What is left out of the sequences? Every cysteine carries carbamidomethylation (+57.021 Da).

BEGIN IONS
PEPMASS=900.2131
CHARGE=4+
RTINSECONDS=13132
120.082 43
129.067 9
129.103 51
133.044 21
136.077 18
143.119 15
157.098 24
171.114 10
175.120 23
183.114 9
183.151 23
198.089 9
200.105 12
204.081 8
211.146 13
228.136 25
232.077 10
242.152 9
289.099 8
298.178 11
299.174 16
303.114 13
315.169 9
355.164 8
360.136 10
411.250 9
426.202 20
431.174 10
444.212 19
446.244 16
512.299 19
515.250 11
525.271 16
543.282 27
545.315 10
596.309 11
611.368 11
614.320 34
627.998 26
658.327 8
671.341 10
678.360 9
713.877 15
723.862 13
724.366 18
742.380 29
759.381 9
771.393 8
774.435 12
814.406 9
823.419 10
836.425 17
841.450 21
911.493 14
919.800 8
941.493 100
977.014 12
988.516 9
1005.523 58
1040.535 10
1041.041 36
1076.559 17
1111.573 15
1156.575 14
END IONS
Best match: GVASEVAGAVFGLQCAAGAPLSSMAALAEHYVTHVR, near certain, 99%
Mods: only the fixed ones | Formula: C157H249N45O48S2 | Monoisotopic mass: 3596.7868 Da | Explained intensity: 89% | Source protein: Fatty acid synthase (A0A8R2R2F9) | Residues whose order the peaks leave open: G1-V2, G12-Q14, P20-L21, S22-L27, H34-V35
Explained peaks:
immonium F: 120.082
internal-AG: 129.067
a2: 129.103
immonium C(cam): 133.044
immonium Y: 136.077
internal-VA-CO: 143.119
b2: 157.098
internal-VA: 171.114
y1: 175.120
internal-PL-CO: 183.151
internal-AGA: 200.105
internal-CA-CO: 204.081
internal-PL: 211.146
b3: 228.136
internal-CA: 232.077
internal-LQ: 242.152
internal-QC: 289.099
internal-PLS: 298.178
internal-GLQ: 299.174
internal-CAA: 303.114
b4: 315.169
internal-QCA: 360.136
y3: 411.250
b5-H2O: 426.202
internal-QCAA: 431.174
b5: 444.212
internal-FGLQ: 446.244
y4: 512.299
b6-H2O: 525.271
b6: 543.282
b7-H2O: 596.309
y5: 611.368
b7: 614.320
y17 3+: 627.998
b8: 671.341
b9-H2O: 724.366
b9: 742.380
y22 3+: 771.393
y6: 774.435
y15 2+: 836.425
b10: 841.450
y7: 911.493
y26 3+: 919.800
y17 2+: 941.493
y18 2+: 977.014
b11: 988.516
y19 2+: 1005.523
y8: 1040.535
y20 2+: 1041.041
y21 2+: 1076.559
y9: 1111.573
y22 2+: 1156.575

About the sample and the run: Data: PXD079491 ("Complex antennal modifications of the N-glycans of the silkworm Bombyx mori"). The origin of the sample is Bombyx mori. Sample conditions: extract: HILIC glycopeptide enrichment, trypsin in-solution digest. The protease here was trypsin. Instrument and fragmentation method: Q Exactive HF, HCD.